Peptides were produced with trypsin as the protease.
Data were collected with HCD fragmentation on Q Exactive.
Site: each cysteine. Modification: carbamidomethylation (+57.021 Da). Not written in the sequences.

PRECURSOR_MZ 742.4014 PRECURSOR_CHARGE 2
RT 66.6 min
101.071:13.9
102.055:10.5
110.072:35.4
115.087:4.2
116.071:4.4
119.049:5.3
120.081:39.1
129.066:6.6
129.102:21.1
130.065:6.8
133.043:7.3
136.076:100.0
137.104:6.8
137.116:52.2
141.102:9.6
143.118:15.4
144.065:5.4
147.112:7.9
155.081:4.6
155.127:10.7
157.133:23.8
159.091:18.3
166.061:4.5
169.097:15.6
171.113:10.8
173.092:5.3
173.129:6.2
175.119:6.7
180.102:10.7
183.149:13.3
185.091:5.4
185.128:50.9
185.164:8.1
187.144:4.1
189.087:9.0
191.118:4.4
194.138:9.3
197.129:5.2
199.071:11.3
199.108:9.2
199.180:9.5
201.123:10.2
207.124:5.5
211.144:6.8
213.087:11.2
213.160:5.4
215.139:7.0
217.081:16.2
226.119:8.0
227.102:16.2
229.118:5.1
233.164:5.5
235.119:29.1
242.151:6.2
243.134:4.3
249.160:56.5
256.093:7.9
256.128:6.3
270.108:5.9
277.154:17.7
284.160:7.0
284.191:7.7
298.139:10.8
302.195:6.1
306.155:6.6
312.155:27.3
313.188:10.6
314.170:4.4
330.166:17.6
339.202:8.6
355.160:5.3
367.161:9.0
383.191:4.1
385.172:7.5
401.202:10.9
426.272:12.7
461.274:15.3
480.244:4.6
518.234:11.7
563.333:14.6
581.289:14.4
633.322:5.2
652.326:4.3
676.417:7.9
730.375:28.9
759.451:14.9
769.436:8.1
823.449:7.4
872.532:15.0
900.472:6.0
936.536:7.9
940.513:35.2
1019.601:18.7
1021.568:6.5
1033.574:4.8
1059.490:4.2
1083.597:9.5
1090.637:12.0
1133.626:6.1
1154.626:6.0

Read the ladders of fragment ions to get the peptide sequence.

Precursor at m/z 742.4014 and 2+, hence neutral mass 1482.788 Da.

y series read C-terminus first; origin at water plus a proton (19.018):
y1 185.128: +166.110 = R(+10.01)
y2 313.188: +128.060 = Q
y3 426.272: +113.084 = L/I
y4 563.333: +137.061 = H
y5 676.417: +113.084 = L/I
y6 823.449: +147.032 = M(+15.99)
y7 936.536: +113.087 = L/I
y8 1083.597: +147.061 = F
y9 1154.626: +71.029 = A
Difference between MH+ and the last y ion: 329.17 = a gap, left open

From a start of one proton (1.007), the b ions read from the N-terminal end:
b2 217.081: +216.074 = tentatively D + T, or E + S, order unknown
b3 330.166: +113.085 = L/I
b4 401.202: +71.036 = A

Putting the steps together: [216.074 Da]LAFLM(+15.99)LHLQR(+10.01). This is not a full sequence. I and L are not distinguished.

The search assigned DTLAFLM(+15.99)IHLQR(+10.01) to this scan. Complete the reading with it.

- DT: calculated 216.075, observed 216.074
Total: 1482.789 Da calculated, 1482.788 Da from the precursor.

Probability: 99%
Fragment matches:
mz,ion
101.071,imm. Q
110.072,imm. H
120.081,imm. F
185.128,y(1)
189.087,a(2)
199.071,b(2)-H2O
217.081,b(2)
312.155,b(3)-H2O
313.188,y(2)
330.166,b(3)
383.191,b(4)-H2O
401.202,b(4)
426.272,y(3)
563.333,y(4)
676.417,y(5)
759.451,y(6)-CH4SO
823.449,y(6)
872.532,y(7)-CH4SO
936.536,y(7)
1019.601,y(8)-CH4SO
1083.597,y(8)
1090.637,y(9)-CH4SO
1154.626,y(9)